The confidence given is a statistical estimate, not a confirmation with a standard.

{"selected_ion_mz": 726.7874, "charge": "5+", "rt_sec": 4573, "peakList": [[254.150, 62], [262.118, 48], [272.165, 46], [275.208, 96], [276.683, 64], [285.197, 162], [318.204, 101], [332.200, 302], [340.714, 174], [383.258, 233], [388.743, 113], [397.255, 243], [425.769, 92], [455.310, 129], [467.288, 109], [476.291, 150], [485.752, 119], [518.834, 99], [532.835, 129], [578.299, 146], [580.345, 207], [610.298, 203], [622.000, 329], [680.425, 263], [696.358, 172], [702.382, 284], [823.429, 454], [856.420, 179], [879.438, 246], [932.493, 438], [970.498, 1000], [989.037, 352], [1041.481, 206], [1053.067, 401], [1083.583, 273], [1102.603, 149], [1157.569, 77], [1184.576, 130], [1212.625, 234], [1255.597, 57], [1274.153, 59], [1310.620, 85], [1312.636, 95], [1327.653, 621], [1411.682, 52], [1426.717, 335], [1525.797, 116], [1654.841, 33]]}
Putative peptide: KRGLPQLGTLGAGNHYAEIQVVDEIFNEYAAKK
Chance of being right: 99%
Mods: none
Monoisotopic mass: 3628.9002 Da
Error: +0.1 ppm
Explained intensity: 76%
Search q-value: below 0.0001
Order not shown by the fragments: K1-L4, G11-E18, N27-E28, Y29-A31
Peak assignments: 262.12 int(FN), 275.21 y2, 276.68 b5^2+, 332.20 b6-NH3^2+, 340.71 b6^2+, 388.74 b7-NH3^2+, 397.26 b7^2+, 425.77 b8^2+, 455.31 b4, 467.29 b9-H2O^2+, 476.29 b9^2+, 485.75 y8^2+, 532.84 b10^2+, 580.35 y5, 622.00 b18^3+, 680.43 b6, 702.38 b20^3+, 823.43 y7, 932.49 b18^2+, 970.50 y8, 989.04 b19^2+, 1053.07 b20^2+, 1083.58 y9, 1102.60 b21^2+, 1212.63 y10, 1274.15 b24^2+, 1310.62 y11-NH3, 1327.65 y11, 1426.72 y12, 1525.80 y13

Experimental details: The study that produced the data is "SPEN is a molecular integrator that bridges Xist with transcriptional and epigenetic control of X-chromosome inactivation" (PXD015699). Organism of origin: Mus musculus. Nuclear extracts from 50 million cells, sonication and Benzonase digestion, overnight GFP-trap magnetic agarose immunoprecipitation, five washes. Conditions of this sample: material: nuclear extract; extract: GFP-trap immunoprecipitate. The digestion used trypsin. Instrument: Q Exactive HF-X; fragmentation: HCD.